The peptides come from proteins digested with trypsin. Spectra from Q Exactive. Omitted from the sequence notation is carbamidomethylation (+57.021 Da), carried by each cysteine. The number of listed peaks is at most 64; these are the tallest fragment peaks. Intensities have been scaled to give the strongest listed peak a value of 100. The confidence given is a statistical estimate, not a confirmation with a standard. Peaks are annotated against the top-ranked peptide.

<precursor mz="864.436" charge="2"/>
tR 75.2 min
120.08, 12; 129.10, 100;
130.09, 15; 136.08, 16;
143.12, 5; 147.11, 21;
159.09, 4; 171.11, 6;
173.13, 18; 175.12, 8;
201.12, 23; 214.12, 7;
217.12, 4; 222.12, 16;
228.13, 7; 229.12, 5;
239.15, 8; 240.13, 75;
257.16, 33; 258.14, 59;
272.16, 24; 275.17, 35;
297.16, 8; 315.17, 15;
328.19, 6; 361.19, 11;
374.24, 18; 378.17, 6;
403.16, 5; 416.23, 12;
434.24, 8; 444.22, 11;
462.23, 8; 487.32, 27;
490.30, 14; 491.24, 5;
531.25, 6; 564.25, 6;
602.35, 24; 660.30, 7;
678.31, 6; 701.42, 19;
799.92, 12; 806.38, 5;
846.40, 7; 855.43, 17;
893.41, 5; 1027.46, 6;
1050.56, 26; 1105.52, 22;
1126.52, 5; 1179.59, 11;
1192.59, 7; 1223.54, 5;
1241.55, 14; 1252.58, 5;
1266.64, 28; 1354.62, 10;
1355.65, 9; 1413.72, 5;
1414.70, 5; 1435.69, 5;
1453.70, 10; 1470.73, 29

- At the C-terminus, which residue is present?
  Lysine, written K.

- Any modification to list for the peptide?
  No reportable modification.

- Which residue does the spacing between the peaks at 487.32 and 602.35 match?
  The gap is 115.03, which matches aspartate (D), residue mass 115.03.

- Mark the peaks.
  120.08	immonium F
129.10	y1-18
130.09	y1-17
136.08	immonium Y
147.11	y1
159.09	immonium W
201.12	DL-28 internal
228.13	VQ internal
229.12	DL internal
240.13	b2-18
257.16	y2-18
258.14	b2
275.17	y2
297.16	b3-18
315.17	b3
328.19	VDL internal
374.24	y3
378.17	YVD internal
403.16	SEW internal
434.24	a4
444.22	b4-18
462.23	b4
487.32	y4
531.25	b5-18
564.25	WYVD internal
602.35	y5
660.30	b6-18
678.31	b6
701.42	y6
799.92	y13^2
855.43	prec-18^2
1027.46	b8
1050.56	y8
1126.52	b9
1179.59	y9
1223.54	b10-18
1241.55	b10
1266.64	y10
1354.62	b11
1413.72	y11
1435.69	b12-18
1453.70	b12
1470.73	y12

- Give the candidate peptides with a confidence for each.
  - EKGFSEWYVDLVQK (99%)

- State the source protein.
  Proline--tRNA ligase (proS, Q1CXV1), residues 15 to 28.

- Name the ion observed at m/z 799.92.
  Peak at m/z 799.92, assigned y13^2: the last 13 residues (KGFSEWYVDLVQK), charge 2+.